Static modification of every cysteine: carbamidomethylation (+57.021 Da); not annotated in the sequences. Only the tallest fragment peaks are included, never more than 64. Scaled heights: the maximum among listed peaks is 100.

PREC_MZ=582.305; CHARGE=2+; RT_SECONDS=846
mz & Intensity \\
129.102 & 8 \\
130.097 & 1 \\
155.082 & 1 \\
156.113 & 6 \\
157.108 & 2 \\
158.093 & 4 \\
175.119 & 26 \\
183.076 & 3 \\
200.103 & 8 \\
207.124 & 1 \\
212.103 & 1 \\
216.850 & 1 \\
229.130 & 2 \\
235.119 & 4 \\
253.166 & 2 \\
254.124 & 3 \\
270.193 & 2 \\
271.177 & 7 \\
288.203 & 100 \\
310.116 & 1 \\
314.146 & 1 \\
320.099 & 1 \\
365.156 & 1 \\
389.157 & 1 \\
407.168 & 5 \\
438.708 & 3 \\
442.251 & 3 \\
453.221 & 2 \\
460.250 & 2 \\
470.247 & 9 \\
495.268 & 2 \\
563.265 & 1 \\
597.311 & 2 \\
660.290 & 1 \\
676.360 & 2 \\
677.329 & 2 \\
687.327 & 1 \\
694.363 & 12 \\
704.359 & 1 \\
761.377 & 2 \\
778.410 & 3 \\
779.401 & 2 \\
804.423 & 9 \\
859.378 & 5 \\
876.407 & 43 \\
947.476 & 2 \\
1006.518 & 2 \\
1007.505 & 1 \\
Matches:
#1 AQNRPHGDIR: 99%
Theoretical neutral mass: 1162.5956 Da
Intensity explained: 83%
Cleavages seen: 8 of 9
Protein: Peptidase T (pepT, B4EVF6)
Order not fixed by the main ion series: A1-Q2
Marked peaks: {"y1": 175.119, "y2": 288.203, "y4": 460.250, "y5": 597.311, "y6": 694.363, "b2": 200.103, "b3": 314.146, "b4": 470.247, "b6": 704.359, "b7": 761.377, "b8": 876.407, "b8^2": 438.708, "y1-H2O": 157.108, "y1-NH3": 158.093, "y2-H2O": 270.193, "y2-NH3": 271.177, "y8-NH3": 947.476, "b2-NH3": 183.076, "b4-NH3": 453.221, "b6-NH3": 687.327, "b8-NH3": 859.378, "a4": 442.251, "a6": 676.360, "PH-CO internal": 207.124, "PH internal": 235.119, "HGD internal": 310.116, "PHGD internal": 407.168}

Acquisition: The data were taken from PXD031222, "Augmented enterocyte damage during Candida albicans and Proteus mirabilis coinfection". Species listed for the study: Candida albicans and Proteus mirabilis HI4320. Pellets were bead-beaten in SDS lysis buffer; supernatants were concentrated on C4 SPE. Proteins were reduced, alkylated, acetone-precipitated and digested with trypsin/LysC. Nano-LC on a 50 cm C18 column, positive ESI, Q Exactive HF data-dependent Top15 HCD, label-free. The sample: strain: HI4320; medium: KBM cell culture medium; treatment: none (unconditioned medium); time: 5 h. The protein sample was treated with trypsin for digestion. MS used: Q Exactive HF.